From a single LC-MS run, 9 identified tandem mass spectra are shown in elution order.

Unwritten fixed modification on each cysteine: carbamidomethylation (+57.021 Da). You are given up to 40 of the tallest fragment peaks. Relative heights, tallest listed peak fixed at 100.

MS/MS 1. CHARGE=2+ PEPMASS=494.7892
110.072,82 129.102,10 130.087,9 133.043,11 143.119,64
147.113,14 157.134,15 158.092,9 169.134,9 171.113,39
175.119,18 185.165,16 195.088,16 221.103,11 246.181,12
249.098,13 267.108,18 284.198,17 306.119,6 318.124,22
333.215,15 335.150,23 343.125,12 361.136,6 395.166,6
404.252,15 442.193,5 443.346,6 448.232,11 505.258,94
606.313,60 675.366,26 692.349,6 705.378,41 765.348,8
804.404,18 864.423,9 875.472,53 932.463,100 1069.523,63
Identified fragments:
147.113,y1
246.181,y2
333.215,y3
404.252,y4
606.313,y6
705.378,y7
171.113,b2
284.198,b3
129.102,y1-H2O
130.087,y1-NH3
143.119,a2
361.136,int SDAS
Peptide call: LGLVSDASVK
Confidence: very strong
Modified residues: none; Cleavages seen: 7 of 9; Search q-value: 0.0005; Residues whose order the peaks leave open: L1-G2, S5-D6
Looks chimeric with: VAIEHGAEGIGLCR (3+, m/z 494.59): y1 175.119, y2 335.150, y3 448.232, y4 505.258, y6 675.366, y7 804.404, b9 864.423, y9 932.463, y10 1069.523

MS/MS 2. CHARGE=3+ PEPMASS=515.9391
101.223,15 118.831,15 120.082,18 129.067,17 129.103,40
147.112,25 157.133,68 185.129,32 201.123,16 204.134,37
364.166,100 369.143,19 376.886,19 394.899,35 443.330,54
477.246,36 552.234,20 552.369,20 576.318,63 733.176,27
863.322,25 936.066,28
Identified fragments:
147.112,y1
204.134,y2
364.166,y3
477.246,y4
576.318,y5
185.129,b2
129.103,y1-H2O
157.133,a2
129.067,int GA
201.123,int TV
Peptide call: IAAQEGAETVVICGK
Confidence: strong
Modified residues: only the fixed ones; Cleavages seen: 6 of 14; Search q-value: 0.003; Residues whose order the peaks leave open: I1-A2, A3-V10

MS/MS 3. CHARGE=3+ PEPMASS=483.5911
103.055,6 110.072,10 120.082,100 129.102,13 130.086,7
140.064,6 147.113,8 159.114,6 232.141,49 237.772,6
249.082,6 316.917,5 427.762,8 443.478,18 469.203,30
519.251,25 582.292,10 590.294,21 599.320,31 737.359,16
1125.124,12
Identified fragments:
232.141,y2
519.251,y5
590.294,y6
737.359,y7
599.320,b5
469.203,b4-NH3
582.292,b5-NH3
120.082,Imm-F
Peptide call: KENNLIFAATDGR
Confidence: strong
Modified residues: none; Cleavages seen: 5 of 12; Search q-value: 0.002; Residues whose order the peaks leave open: K1-L5, A9-D11, G12-R13

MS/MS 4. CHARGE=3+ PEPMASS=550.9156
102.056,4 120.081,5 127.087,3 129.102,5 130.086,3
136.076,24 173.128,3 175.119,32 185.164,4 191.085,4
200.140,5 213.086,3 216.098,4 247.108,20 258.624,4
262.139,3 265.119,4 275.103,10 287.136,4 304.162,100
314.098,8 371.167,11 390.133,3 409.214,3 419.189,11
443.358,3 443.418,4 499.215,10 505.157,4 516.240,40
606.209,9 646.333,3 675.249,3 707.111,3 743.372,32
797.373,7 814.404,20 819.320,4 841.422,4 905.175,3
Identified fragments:
175.119,y1
304.162,y2
419.189,y3
516.240,y4
258.624,y4++
743.372,y6
814.404,y7
287.136,y2-NH3
499.215,y4-NH3
797.373,y7-NH3
275.103,b2-H2O
390.133,b3-H2O
505.157,b4-H2O
606.209,b5-H2O
819.320,b7-H2O
102.056,a1
265.119,a2
213.086,int PD
216.098,int TN
136.076,Imm-Y
Peptide call: EYDDTNVANLPDER
Confidence: strong
Modified residues: none; Cleavages seen: 6 of 13; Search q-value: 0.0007; Residues whose order the peaks leave open: E1-V7, N9-L10

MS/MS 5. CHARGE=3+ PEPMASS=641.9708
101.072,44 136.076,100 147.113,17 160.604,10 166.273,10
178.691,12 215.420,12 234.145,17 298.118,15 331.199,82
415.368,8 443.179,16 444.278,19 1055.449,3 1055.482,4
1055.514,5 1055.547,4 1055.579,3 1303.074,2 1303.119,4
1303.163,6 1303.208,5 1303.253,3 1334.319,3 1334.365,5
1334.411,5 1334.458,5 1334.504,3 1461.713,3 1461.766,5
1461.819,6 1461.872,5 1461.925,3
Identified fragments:
147.113,y1
234.145,y2
331.199,y3
444.278,y4
298.118,b2-H2O
101.072,Imm-Q
136.076,Imm-Y
Peptide call: EWQCGTIQADYQLPSK
Confidence: strong
Modified residues: only the fixed ones; Cleavages seen: 4 of 15; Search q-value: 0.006; Residues whose order the peaks leave open: E1-Q12

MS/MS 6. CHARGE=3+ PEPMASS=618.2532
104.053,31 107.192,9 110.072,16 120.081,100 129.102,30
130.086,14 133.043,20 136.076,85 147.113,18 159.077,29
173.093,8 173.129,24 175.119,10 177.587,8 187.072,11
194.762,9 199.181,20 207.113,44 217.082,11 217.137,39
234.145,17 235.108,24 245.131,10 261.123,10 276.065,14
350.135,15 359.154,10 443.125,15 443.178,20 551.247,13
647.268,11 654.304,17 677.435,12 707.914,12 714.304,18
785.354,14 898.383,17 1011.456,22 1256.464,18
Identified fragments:
147.113,y1
234.145,y2
551.247,y5
714.304,y6
785.354,y7
187.072,b2
129.102,y1-H2O
130.086,y1-NH3
159.077,a2
173.093,int AT
207.113,int AY-CO
217.082,int TD
235.108,int AY
276.065,int CD
350.135,int YAD
359.154,int DTAA
104.053,Imm-M
120.081,Imm-F
133.043,Imm-C(cam)
136.076,Imm-Y
Peptide call: DATDTAACDFAYADMSK
Confidence: strong
Modified residues: only the fixed ones; Cleavages seen: 6 of 16; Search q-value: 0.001; Residues whose order the peaks leave open: D1-A2, T3-F10, A13-M15

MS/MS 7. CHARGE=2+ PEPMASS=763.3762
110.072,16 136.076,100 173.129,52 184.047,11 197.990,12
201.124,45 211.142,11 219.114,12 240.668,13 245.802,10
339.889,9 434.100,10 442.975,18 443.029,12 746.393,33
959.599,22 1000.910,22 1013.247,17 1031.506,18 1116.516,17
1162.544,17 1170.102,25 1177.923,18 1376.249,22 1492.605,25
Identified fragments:
746.393,y6
1031.506,y9
1162.544,y10
201.124,b2
173.129,a2
211.142,int IP
136.076,Imm-Y
Peptide call: SIYMGDIPLMTER
Confidence: strong
Modified residues: none; Cleavages seen: 4 of 12; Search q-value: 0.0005; Residues whose order the peaks leave open: S1-I2, G5-I7, P8-R13

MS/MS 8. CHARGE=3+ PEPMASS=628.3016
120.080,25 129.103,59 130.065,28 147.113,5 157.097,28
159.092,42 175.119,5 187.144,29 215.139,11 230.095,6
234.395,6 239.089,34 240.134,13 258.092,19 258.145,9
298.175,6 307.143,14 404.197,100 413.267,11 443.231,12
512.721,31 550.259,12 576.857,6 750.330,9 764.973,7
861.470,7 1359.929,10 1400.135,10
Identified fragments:
147.113,y1
307.143,y2
404.197,y3
750.330,y6
157.097,b2
258.145,b3
240.134,b3-H2O
129.103,a2
187.144,int TL-CO
215.139,int TL
230.095,int PC-CO
258.092,int PC
120.080,Imm-F
159.092,Imm-W
Peptide call: GVTLVDFWSQSCVPCK
Confidence: strong
Modified residues: only the fixed ones; Cleavages seen: 6 of 15; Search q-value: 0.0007; Residues whose order the peaks leave open: G1-V2, L4-Q10, S11-V13

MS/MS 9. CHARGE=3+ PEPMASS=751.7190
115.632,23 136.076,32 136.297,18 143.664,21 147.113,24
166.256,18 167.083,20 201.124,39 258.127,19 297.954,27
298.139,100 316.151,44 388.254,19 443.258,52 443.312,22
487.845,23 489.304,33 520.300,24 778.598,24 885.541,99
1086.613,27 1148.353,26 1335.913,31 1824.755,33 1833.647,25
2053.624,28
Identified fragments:
147.113,y1
388.254,y4
489.304,y5
885.541,y9
316.151,b3
298.139,b3-H2O
201.124,int SL
136.076,Imm-Y
Peptide call: DSLVTVMYTDNEPSVITAAVK
Confidence: strong
Modified residues: none; Cleavages seen: 5 of 20; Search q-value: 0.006; Residues whose order the peaks leave open: D1-L3, V4-E12, P13-I16, A18-V20

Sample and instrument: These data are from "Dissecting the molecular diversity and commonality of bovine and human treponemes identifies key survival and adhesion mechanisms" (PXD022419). Sample conditions: material: cell pellet. Peptides were produced with trypsin as the protease. The mass spectrometer used for acquisition was Q Exactive.